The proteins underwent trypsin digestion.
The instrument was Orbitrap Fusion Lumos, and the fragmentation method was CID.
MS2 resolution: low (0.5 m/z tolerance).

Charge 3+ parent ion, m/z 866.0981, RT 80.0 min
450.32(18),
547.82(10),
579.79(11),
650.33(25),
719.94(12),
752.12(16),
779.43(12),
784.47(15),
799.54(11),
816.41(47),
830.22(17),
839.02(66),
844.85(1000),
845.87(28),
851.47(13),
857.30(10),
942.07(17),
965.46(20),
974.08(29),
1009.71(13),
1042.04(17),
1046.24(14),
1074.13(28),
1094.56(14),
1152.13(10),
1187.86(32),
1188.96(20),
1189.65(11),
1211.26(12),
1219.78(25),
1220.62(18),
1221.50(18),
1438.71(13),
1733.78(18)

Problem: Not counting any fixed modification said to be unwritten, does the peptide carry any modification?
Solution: Yes, record a TMT 6/10/11-plex tag on the N-terminus, oxidation on M2 and a TMT 6/10/11-plex tag on K3.

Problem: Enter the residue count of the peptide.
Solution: Length: 17 residues.

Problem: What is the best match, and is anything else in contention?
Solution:
1. (tmt)-EM(ox)K(tmt)PPTSQEEWEAEFQR (99%)

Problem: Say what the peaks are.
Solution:
- 450.32: y3
- 650.33: y5
- 779.43: y6
- 816.41: b10++
- 965.46: y7
- 974.08: b12++
- 1074.13: b14++
- 1094.56: y8
- 1438.71: y11
- 1733.78: y14

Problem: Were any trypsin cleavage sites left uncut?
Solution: None present.

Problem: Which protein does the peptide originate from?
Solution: Heme A synthase COX15 (COX15, Q7KZN9), residues 107 to 123.

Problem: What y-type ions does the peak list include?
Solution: y3, y5, y6, y7, y8, y11 and y14.